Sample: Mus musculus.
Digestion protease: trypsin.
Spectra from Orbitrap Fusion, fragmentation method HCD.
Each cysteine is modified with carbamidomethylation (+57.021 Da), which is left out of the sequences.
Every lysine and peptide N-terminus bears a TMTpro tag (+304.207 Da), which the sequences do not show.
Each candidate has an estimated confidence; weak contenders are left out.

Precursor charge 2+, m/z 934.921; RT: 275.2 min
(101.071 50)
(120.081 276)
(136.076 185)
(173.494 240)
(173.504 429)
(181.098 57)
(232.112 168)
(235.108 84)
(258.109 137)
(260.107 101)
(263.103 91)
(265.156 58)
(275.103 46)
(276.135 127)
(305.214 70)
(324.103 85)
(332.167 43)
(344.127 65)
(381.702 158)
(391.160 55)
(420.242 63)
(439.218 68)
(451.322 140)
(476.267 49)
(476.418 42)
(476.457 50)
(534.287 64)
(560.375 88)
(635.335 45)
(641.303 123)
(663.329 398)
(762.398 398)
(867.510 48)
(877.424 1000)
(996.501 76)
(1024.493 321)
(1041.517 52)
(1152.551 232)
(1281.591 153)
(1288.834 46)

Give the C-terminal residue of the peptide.
F = phenylalanine.

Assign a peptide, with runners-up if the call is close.
DNEVDFQEYCVF
ID confidence: confident, 99%

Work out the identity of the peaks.
101.071: imm Q
120.081: imm F
136.076: imm Y
232.112: internal CV-CO
235.108: internal DF-CO
258.109: internal QE
260.107: internal CV
263.103: internal DF
265.156: y2+
276.135: internal FQ
305.214: tag ion
324.103: internal YC
391.160: internal DFQ
420.242: b1+
534.287: b2+
635.335: a3+
663.329: b3+
762.398: b4+
877.424: b5+
996.501: a6+
1024.493: b6+
1152.551: b7+
1281.591: b8+